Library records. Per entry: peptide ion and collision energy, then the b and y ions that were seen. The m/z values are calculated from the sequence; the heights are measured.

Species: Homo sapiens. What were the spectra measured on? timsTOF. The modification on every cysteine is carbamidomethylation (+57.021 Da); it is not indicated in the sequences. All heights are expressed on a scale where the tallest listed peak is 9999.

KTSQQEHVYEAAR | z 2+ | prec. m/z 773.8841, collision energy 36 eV
	317.193/5610 y3
	445.241/6528 b4
	446.236/4794 y4
	573.299/6327 b5
	609.299/9589 y5
	702.342/3979 b6
	708.367/9999 y6
	938.469/7856 b8
	974.469/4794 y8
	1101.532/3264 b9
	1102.528/5205 y9

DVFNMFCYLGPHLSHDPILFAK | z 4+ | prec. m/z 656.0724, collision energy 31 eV
	362.171/9999 b3
	688.439/4714 y6
	716.391/6908 y13^2
	854.464/5205 y15^2
	914.354/4472 b7
	1130.556/6747 y19^2

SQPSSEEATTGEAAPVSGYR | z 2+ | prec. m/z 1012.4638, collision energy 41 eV
	616.257/3462 b6
	678.357/6635 y6
	816.337/5478 b8
	820.431/3364 y8
	1006.495/9999 y10
	1107.543/7114 y11
	1208.591/3557 y12
	1275.534/2981 b13
	1346.571/7021 b14

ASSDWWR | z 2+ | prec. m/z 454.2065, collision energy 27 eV
	361.135/1778 b4
	361.198/9691 y2
	547.215/2301 b5
	547.278/5917 y3
	662.305/2484 y4
	733.294/1656 b6
	749.337/9999 y5
	836.369/2208 y6

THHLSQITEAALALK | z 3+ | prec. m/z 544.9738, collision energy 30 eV
	331.234/2697 y3
	352.677/5107 b6^2
	376.173/6005 b3
	408.745/4855 y8^2
	409.219/4245 b7^2
	444.318/2553 y4
	459.743/2842 b8^2
	489.257/1979 b4
	515.355/4819 y5
	524.265/4135 b9^2
	559.783/3850 b10^2
	576.289/1367 b5
	586.392/9999 y6
	595.302/3632 b11^2
	704.347/9315 b6
	715.435/2517 y7
	816.483/4135 y8
	817.432/1942 b7
	929.567/2265 y9

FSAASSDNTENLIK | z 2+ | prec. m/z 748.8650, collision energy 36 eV
	235.108/4221 b2
	260.197/7011 y2
	306.145/9677 b3
	373.281/7533 y3
	377.182/9804 b4
	464.214/5971 b5
	487.324/4741 y4
	551.246/8568 b6
	616.366/4091 y5
	666.273/5781 b7
	717.414/2856 y6
	831.457/9999 y7
	881.364/7011 b9
	946.484/6948 y8
	1033.516/6948 y9
	1120.548/8896 y10
	1191.585/6298 y11
	1237.533/5131 b12
	1262.622/9286 y12

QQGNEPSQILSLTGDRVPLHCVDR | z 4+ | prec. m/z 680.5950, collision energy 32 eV
	389.214/1703 y3
	448.724/2446 y7^2
	549.245/2322 y4
	557.231/2663 b5
	576.309/4333 y9^2
	662.333/3220 y11^2
	712.857/5014 y12^2
	741.316/1765 b7
	769.399/9999 y13^2
	799.388/1795 y6
	812.915/3281 y14^2
	869.375/3466 b8
	869.457/2259 y15^2
	896.441/1207 y7
	925.999/7060 y16^2
	982.459/1083 b9
	990.028/2507 y17^2
	1017.534/2600 b19^2
	1033.544/2229 y18^2
	1082.071/2074 y19^2

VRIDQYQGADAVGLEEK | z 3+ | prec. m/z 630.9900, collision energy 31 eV
	405.198/5986 y3
	480.749/9315 b8^2
	484.288/7880 b4
	516.267/5532 b9^2
	518.282/3789 y4
	573.781/7197 b10^2
	575.304/9999 y5
	612.346/5908 b5
	674.372/7421 y6
	745.409/4091 y7
	775.410/7577 b6
	860.436/5986 y8
	903.468/3257 b7
	960.490/5834 b8
	988.495/7651 y10
	1031.527/8407 b9
	1146.554/5756 b10
	1217.591/3789 b11

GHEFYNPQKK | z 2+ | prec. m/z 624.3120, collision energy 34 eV
	275.208/6235 y2
	324.130/5063 b3
	471.199/3147 b4
	500.319/3210 y4
	614.362/4692 y5
	634.262/8334 b5
	748.305/9999 b6
	777.425/4692 y6
	924.494/3457 y7
	973.416/3147 b8
	1053.536/3518 y8
	1101.511/3086 b9

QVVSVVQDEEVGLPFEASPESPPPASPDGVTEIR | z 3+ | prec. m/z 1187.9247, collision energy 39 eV
	288.203/3610 y2
	309.184/2563 y5^2
	327.203/2455 b3
	417.246/4729 y3
	518.293/5776 y4
	612.372/5053 b6
	619.822/4477 y12^2
	668.349/9999 y13^2
	674.383/5380 y6
	711.865/3249 y14^2
	740.430/3105 b7
	776.386/3393 y15^2
	824.912/6679 y16^2
	855.457/1516 b8
	868.429/5307 y17^2
	886.463/3681 y8
	968.468/3357 y19^2
	973.495/2600 y9
	984.500/2274 b9
	1090.529/4223 y21^2
	1113.542/2744 b10
	1141.585/1877 y11
	1147.071/3176 y22^2
	1175.582/3393 y23^2
	1212.611/2021 b11
	1225.116/1949 y24^2
	1238.638/2021 y12
	1269.632/1877 b12
	1289.637/2311 y25^2
	1335.690/1986 y13
	1382.716/903 b13

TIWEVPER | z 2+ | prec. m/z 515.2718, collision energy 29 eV
	401.214/2024 y3
	401.218/1422 b3
	500.283/3513 y4
	530.261/1313 b4
	629.325/6948 y5
	629.329/2932 b5
	815.405/9999 y6
	928.489/339 y7

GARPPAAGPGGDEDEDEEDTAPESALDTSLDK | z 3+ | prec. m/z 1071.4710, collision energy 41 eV
	588.293/7192 y11^2
	623.812/5869 y12^2
	678.330/6694 y6
	791.415/3884 y7
	796.370/2810 y15^2
	862.452/3388 y8
	933.375/9999 b19^2
	949.484/4875 y9
	983.898/8427 b20^2
	1004.491/4958 b12
	1019.417/4792 b21^2
	1078.526/6196 y10
	1175.579/4379 y11
	1175.981/3635 b24^2
	1246.616/3471 y12
	1367.570/5869 y27^2

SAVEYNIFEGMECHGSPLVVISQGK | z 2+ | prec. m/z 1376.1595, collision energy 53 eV
	332.193/9999 y3
	532.309/7826 y5
	924.446/4565 b8
	1084.636/4021 y11
	1381.726/3369 y13
	1667.683/3369 b14

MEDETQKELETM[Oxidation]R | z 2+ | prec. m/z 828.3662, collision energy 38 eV
	376.117/8271 b3
	423.202/5678 y3
	552.245/5556 y4
	665.329/9999 y5
	794.371/3828 y6
	922.466/8886 y7
	1050.525/3457 y8
	1104.488/4938 b9
	1151.573/7778 y9